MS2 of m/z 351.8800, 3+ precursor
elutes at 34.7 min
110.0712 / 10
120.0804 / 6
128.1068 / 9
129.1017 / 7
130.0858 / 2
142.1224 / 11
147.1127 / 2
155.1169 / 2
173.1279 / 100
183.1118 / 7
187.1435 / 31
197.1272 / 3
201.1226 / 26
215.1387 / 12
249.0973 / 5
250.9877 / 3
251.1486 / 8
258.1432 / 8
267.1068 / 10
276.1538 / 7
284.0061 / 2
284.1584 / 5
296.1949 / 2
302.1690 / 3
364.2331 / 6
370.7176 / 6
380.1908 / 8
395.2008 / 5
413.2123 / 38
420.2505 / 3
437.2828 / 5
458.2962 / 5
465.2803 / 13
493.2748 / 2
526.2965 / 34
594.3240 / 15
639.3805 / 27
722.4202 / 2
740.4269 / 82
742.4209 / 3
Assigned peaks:
147.1127	y1 +K
276.1538	y2 +E
413.2123	y3 +H
526.2965	y4 +I
639.3805	y5 +I
740.4269	y6 +T
370.7176	y6 2+
420.2505	y7 2+ +V
215.1387	b2 +IT
129.1017	y1-H2O
130.0858	y1-NH3
258.1432	y2-H2O
395.2008	y3-H2O
722.4202	y6-H2O
197.1272	b2-H2O
296.1949	b3-H2O
187.1435	a2
173.1279	int(TV-CO)
183.1118	int(TV-H2O)
201.1226	int(TV)
249.0973	int(HE-H2O)
251.1486	int(IH)
267.1068	int(HE)
284.1584	int(TVT-H2O)
302.1690	int(TVT)
364.2331	int(IIH)
380.1908	int(IHE)
465.2803	int(TIIH)
493.2748	int(IIHE)
110.0712	imm(H)
Proposed peptides:
#1 ITVTIIHEK (confidence 0.99)
PTMs: none
Formula: C48H84N12O14
Monoisotopic mass: 1052.6230 Da
From protein: Kinesin-like protein KIF1B (KIF1B, O60333)
Residues: 1294-1302
Species: Homo sapiens
Observed mass: 1052.618 Da

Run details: The material is from Homo sapiens. Proteins were proteolysed with trypsin. Fragmentation type: HCD.